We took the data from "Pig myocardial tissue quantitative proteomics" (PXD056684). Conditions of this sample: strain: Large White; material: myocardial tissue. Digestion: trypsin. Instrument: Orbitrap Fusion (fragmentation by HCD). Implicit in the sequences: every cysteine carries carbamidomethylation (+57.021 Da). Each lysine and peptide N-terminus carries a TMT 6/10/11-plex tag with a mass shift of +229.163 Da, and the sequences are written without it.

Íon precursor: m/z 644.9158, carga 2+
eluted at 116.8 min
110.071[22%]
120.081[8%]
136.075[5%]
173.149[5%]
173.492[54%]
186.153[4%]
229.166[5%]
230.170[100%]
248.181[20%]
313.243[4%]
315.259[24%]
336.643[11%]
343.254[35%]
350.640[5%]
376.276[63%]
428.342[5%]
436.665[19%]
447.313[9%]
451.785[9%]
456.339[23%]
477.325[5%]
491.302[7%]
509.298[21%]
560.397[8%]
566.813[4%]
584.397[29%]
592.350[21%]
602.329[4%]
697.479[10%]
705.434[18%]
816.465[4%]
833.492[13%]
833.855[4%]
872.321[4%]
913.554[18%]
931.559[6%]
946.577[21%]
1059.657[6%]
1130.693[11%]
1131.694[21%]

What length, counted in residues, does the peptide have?
It contains 7 residues.

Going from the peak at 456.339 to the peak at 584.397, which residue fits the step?
The match is glutamine (Q): gap 128.058, residue mass 128.059.

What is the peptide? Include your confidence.
LLQLTDK
Estimated probability: 99%

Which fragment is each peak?
intact tag 230.170; y1 376.276; b1 343.254; b3 584.397; a1 315.259; b2 456.339; y3 592.350; y6 946.577; b6 913.554; y4 705.434; y5 833.492; b4 697.479; y2 491.302; a2 428.342; y5-NH3 816.465

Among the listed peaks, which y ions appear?
y1, y2, y3, y4, y5 and y6.

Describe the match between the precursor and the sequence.
The computed m/z is 644.9157; the error is therefore +0.2 ppm.

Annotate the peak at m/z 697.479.
The peak at m/z 697.479 is b4: the first 4 residues (LLQL), charge 1+.

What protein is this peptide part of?
Spectrin beta chain (A0A480YNX2), residues 2001 to 2007; it is shared, with other genes numbering 11.